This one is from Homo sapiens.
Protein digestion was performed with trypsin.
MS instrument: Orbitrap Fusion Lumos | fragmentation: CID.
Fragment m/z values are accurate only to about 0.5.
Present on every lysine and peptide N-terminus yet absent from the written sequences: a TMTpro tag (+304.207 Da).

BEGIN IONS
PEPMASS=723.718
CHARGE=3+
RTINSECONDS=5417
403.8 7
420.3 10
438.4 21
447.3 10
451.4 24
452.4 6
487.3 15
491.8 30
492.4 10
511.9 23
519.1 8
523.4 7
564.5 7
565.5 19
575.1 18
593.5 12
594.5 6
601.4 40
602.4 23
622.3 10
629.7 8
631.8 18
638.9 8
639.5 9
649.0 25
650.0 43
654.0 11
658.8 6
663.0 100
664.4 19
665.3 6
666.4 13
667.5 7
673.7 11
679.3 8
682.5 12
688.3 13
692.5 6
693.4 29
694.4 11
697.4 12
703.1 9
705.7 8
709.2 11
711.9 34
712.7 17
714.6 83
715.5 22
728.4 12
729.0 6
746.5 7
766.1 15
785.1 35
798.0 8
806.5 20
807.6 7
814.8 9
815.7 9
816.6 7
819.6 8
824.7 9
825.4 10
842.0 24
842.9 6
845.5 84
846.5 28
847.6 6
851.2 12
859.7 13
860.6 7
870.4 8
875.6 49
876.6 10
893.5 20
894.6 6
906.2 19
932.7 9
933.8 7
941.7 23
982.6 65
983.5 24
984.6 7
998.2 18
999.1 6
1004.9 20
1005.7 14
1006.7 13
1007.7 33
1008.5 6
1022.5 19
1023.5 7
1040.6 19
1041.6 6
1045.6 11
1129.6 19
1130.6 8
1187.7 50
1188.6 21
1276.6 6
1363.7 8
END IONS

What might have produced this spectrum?
DTTALSFFHMLNGAALR
How sure: 99%

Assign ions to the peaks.
  420.3 b1
  487.3 y5
  491.8 y9^2
  565.5 y10^2
  601.4 y6
  622.3 b3
  638.9 y11^2
  654.0 b9-18^2
  663.0 b9^2
  682.5 y12^2
  693.4 b4
  694.4 b4 13C
  697.4 y7-17
  714.6 y7
  715.5 y7 13C
  728.4 b10^2
  785.1 b11^2
  806.5 b5
  807.6 b5 13C
  842.0 b12^2
  845.5 y8
  846.5 y8 13C
  875.6 y16^2
  893.5 b6
  894.6 b6 13C
  906.2 b14^2
  932.7 b15-18^2
  941.7 b15^2
  982.6 y9
  983.5 y9 13C
  998.2 b16^2
  1040.6 b7
  1041.6 b7 13C
  1129.6 y10
  1130.6 y10 13C
  1187.7 b8
  1188.6 b8 13C
  1276.6 y11
  1363.7 y12

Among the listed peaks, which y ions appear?
y5, y6, y7, y8, y9, y10, y11, y12 and y16.

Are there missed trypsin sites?
No site was missed.